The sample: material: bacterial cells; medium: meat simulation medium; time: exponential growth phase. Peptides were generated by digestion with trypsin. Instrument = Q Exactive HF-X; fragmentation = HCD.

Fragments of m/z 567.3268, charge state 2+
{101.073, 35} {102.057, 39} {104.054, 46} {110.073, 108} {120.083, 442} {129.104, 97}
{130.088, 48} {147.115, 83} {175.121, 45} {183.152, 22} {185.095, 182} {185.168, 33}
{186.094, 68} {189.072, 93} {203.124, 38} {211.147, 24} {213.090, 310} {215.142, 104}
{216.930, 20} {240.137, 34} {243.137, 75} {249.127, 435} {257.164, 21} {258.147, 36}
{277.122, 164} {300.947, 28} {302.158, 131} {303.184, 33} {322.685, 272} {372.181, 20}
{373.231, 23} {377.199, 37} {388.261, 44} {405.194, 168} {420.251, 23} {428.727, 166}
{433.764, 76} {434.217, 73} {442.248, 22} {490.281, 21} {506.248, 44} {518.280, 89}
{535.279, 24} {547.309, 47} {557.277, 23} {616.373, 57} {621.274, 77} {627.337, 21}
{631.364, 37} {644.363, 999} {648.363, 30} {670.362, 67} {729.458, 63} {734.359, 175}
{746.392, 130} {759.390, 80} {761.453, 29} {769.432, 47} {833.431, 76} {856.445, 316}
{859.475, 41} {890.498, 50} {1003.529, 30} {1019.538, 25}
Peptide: N(-nh3)GIHIIDLQK - likely, 70%
Precursor neutral mass: 1132.639 Da
What each peak is: 101.073: immonium Q | 110.073: immonium H | 129.104: y1-H2O+ | 130.088: y1-NH3+ | 147.115: y1+ | 240.137: a3+ | 257.164: y2-H2O+ | 258.147: y2-NH3+ | 377.199: a4+ | 388.261: y3+ | 405.194: b4+ | 433.764: y7++ | 490.281: a5+ | 518.280: b5+ | 616.373: y5+ | 631.364: b6+ | 729.458: y6+ | 746.392: b7+ | 859.475: b8+